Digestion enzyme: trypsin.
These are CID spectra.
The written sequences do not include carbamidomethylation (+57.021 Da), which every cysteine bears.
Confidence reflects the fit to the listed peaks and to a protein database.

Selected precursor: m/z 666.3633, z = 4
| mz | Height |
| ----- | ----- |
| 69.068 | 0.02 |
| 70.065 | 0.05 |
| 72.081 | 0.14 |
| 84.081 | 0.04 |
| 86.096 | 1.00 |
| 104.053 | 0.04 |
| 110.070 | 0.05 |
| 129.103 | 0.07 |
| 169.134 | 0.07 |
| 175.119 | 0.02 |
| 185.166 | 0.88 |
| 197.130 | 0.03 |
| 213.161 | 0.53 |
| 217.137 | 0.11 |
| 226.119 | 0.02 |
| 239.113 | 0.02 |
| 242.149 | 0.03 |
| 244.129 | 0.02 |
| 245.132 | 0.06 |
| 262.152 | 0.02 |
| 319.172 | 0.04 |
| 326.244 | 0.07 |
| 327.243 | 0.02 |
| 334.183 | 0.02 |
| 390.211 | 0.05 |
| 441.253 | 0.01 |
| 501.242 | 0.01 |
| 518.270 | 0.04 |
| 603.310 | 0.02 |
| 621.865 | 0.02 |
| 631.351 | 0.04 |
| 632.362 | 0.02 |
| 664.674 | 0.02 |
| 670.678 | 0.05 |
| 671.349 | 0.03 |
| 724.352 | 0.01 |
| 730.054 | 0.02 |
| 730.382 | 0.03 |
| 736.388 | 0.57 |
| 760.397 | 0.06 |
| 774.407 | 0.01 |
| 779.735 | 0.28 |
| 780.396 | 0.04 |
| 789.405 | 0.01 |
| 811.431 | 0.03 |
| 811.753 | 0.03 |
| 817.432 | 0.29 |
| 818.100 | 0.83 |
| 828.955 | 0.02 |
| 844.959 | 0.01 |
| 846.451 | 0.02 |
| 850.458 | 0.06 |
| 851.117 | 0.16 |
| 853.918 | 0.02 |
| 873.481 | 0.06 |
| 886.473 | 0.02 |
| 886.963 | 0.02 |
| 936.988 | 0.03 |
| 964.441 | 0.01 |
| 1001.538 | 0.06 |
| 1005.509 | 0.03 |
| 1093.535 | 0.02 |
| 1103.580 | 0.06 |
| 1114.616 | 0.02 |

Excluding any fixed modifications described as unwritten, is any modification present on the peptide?
No, nothing to report.

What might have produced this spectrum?
IVLMPVHTDADIDKIQLEIQAGSR
Estimated confidence: firm

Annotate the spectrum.
| m/z | ion |
|---|---|
| 70.07 | imm(P) |
| 72.08 | imm(V) |
| 84.08 | imm(K-NH3) |
| 86.10 | imm(L/I) |
| 104.05 | imm(M) |
| 110.07 | imm(H) |
| 169.13 | int PV-CO |
| 175.12 | y1 |
| 185.17 | a2 |
| 197.13 | int PV |
| 213.16 | b2 |
| 217.14 | int LM-CO |
| 239.11 | int HT |
| 242.15 | int IQ |
| 244.13 | int DK |
| 245.13 | int LM |
| 262.15 | y2 |
| 319.17 | y3 |
| 326.24 | b3 |
| 390.21 | y4 |
| 441.25 | int VLMP |
| 501.24 | y5-NH3 |
| 518.27 | y5 |
| 621.87 | y11^2 |
| 631.35 | y6 |
| 670.68 | y18^3 |
| 760.40 | y7 |
| 779.74 | y21^3 |
| 817.43 | y22^3 |
| 828.96 | y15^2 |
| 850.46 | y23^3 |
| 873.48 | y8 |
| 886.47 | y16^2 |
| 886.96 | b16-NH3^2 |
| 936.99 | y17^2 |
| 1001.54 | y9 |
| 1005.51 | y18^2 |
| 1103.58 | y20^2 |
| 1114.62 | y10 |

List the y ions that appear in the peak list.
y1, y2, y3, y4, y5, y6, y7, y8, y9, y10, y11, y15, y16, y17, y18, y20, y21, y22 and y23.

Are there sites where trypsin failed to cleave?
1 skipped, after K14.